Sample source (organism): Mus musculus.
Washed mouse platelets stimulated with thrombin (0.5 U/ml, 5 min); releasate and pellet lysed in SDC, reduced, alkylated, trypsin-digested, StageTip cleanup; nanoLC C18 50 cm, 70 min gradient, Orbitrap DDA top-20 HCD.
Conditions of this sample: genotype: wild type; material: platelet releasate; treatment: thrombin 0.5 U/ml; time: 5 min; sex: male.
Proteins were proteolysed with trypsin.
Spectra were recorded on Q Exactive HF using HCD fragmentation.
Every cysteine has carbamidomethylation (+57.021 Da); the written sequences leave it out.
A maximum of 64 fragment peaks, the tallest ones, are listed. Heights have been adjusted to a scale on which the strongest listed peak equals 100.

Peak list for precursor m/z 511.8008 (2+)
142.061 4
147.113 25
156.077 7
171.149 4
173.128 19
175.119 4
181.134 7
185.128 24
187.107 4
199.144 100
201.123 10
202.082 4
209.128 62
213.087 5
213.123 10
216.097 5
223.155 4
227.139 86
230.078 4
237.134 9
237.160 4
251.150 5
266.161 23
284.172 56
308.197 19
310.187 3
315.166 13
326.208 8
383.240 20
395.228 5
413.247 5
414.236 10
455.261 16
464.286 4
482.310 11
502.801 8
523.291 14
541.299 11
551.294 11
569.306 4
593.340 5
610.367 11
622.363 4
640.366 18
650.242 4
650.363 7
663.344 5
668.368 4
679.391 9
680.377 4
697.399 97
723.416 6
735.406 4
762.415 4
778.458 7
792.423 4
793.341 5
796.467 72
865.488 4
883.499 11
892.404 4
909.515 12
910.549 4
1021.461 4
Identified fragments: y1 147.113, internal-SV 187.107, a2 199.144, b2-H2O 209.128, internal-SQ 216.097, b2 227.139, internal-VH 237.134, y2-H2O 266.161, y2 284.172, b3-H2O 308.197, internal-VSQ 315.166, b3 326.208, y3 383.240, b4-H2O 395.228, internal-VSQV 414.236, y4 482.310, p-H2O²⁺ 502.801, b5-H2O 523.291, b5 541.299, y5-NH3 593.340, y5 610.367, b6 640.366, y6-H2O 679.391, y6-NH3 680.377, y6 697.399, y7-H2O 778.458, y7 796.467, y8-H2O 865.488, y8 883.499
Match: (+26)-LSVSQVVHK - 85%
Modifications: an acetaldehyde adduct on the N-terminus | Calculated mass: 1021.5920 Da | Explained intensity: 76% | Backbone bonds with an ion: 8 of 8 | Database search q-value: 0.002 | Measured neutral mass: 1021.587 Da